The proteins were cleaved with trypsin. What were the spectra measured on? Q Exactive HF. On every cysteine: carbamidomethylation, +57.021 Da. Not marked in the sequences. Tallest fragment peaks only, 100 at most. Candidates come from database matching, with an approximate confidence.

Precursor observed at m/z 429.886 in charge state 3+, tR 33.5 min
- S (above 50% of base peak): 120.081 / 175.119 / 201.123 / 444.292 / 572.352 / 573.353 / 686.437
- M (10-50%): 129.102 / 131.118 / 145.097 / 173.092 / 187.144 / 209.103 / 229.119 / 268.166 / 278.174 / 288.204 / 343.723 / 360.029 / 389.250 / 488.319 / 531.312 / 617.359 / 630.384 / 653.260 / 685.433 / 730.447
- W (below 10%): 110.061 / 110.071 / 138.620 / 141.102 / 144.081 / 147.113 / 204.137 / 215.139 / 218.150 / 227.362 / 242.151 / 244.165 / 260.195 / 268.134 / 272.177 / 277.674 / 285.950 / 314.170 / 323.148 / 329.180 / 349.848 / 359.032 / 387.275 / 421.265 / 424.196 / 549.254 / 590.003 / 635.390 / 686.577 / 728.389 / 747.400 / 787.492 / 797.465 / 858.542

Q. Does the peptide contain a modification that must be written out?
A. The answer is no.

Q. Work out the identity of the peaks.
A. F immonium (120.08) | y1 (175.12) | y3 (389.25) | y4 (488.32) | b2 (209.10) | b6 (653.26) | y2 (288.20) | b3 (323.15) | H immonium (110.07) | y5 (635.39) | b4 (424.20)

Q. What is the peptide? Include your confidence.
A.
* AHNTNDFVTLR	very high, 99%
Looks chimeric with: ATIQGVLR (2+, m/z 429.26): b2 (173.09) | y3 (387.28) | y4 (444.29) | y5 (572.35) | y6 (685.43)